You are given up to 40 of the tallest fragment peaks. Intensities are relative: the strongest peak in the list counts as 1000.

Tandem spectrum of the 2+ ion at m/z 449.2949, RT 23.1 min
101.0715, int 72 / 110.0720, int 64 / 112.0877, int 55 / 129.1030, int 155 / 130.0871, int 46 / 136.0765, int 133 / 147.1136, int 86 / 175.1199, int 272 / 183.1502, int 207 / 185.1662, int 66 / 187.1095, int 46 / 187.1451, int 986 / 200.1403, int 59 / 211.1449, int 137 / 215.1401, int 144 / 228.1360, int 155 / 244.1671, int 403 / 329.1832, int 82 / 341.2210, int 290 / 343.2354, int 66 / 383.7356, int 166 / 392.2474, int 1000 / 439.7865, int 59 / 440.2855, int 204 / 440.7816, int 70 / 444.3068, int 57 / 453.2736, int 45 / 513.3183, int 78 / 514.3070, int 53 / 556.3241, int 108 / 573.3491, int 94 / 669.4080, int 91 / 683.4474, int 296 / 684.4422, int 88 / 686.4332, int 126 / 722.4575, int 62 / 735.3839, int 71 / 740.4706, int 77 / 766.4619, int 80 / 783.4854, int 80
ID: TINILVPK (99%)
Modifications: none
Calculated monoisotopic mass: 896.5695 Da
Matched intensity: 44%
Cleavages seen: 5 of 7
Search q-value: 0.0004
Precursor neutral mass: 896.575 Da
Fragment annotation:
| m/z | ion |
|---|---|
| 129.10 | y1-H2O |
| 130.09 | y1-NH3 |
| 147.11 | y1 |
| 187.15 | a2 |
| 215.14 | b2 |
| 244.17 | y2 |
| 329.18 | b3 |
| 341.22 | internal INI |
| 343.24 | y3 |
| 440.29 | prec-H2O^2 |
| 440.78 | prec-NH3^2 |
| 683.45 | y6 |

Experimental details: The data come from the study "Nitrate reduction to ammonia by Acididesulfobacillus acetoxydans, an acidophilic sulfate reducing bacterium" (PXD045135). Source species: Acididesulfobacillus acetoxydans. Sample conditions: strain: DSM 29876; material: cells; medium: anoxic basal medium with glycerol and yeast extract; time: mid-exponential phase; treatment: nitrate as electron acceptor (20 mM nitrate). enzyme=trypsin. Acquisition: HCD on Orbitrap Exploris 480.